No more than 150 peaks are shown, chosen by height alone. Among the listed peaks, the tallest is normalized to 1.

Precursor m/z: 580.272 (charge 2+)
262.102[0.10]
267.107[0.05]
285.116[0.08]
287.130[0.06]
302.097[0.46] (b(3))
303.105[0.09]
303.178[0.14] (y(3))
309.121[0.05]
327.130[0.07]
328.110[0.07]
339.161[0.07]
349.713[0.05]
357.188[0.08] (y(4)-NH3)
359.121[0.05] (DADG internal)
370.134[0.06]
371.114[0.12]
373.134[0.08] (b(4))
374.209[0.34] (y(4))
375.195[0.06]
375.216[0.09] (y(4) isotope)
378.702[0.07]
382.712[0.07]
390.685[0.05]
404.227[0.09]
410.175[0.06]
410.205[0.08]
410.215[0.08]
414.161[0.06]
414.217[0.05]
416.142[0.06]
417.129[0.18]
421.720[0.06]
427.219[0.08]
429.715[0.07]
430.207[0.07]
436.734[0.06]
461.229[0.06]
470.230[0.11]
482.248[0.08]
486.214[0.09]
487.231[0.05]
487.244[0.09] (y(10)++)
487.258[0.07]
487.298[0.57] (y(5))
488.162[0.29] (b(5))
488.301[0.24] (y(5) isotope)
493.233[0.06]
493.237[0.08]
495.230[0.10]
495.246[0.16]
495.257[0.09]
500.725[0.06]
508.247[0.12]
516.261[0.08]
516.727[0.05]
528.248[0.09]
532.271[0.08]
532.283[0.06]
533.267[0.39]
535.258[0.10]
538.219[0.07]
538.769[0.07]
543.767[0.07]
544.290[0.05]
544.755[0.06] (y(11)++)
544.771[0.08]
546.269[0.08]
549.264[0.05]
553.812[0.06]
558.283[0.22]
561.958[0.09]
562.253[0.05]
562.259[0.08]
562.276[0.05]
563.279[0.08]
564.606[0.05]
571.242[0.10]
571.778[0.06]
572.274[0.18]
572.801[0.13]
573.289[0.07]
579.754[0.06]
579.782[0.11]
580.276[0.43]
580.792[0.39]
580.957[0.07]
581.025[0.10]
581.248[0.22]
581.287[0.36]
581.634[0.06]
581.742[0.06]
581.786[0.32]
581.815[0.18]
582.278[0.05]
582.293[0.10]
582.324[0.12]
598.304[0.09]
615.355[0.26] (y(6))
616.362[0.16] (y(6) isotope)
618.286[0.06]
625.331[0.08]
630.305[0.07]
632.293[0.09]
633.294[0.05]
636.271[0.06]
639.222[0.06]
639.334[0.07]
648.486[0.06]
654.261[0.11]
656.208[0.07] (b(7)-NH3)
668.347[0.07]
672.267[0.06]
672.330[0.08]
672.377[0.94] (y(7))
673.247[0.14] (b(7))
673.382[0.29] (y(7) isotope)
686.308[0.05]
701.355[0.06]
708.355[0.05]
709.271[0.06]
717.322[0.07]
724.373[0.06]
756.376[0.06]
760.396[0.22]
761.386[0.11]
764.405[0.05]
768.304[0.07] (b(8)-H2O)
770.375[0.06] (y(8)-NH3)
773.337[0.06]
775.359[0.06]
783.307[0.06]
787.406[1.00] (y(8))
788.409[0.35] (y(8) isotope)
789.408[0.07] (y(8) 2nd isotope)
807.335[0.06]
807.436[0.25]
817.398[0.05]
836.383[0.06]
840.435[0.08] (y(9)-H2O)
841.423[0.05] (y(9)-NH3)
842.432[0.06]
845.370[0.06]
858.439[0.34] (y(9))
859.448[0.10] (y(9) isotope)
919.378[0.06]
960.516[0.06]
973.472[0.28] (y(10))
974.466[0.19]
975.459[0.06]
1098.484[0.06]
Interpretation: ADDADGQLAGAR
Match confidence: high
Other contenders: none
Molecular formula: C45H74N16O20 | Bonds covered: 9 of 11 | Protein: Phosphate acetyltransferase (pta, A0AAP2H308) | Residues: 116-127 | Species: Phocaeicola dorei | Neutral mass: 1158.529 Da

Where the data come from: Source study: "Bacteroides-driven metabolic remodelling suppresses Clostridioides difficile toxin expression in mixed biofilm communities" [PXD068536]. The sample material stems from Phocaeicola dorei CL02T00C15. The study asks how Bacteroides species change Clostridioides difficile toxin expression in mixed biofilms. Proteomics compares Phocaeicola (Bacteroides) dorei biofilms grown alone with biofilms co-cultured with C. difficile, three biological replicates each. Sample conditions: strain: CL02T00C15; medium: SAB+ broth. Proteolytic enzyme: trypsin. Instrument for these spectra: timsTOF Pro.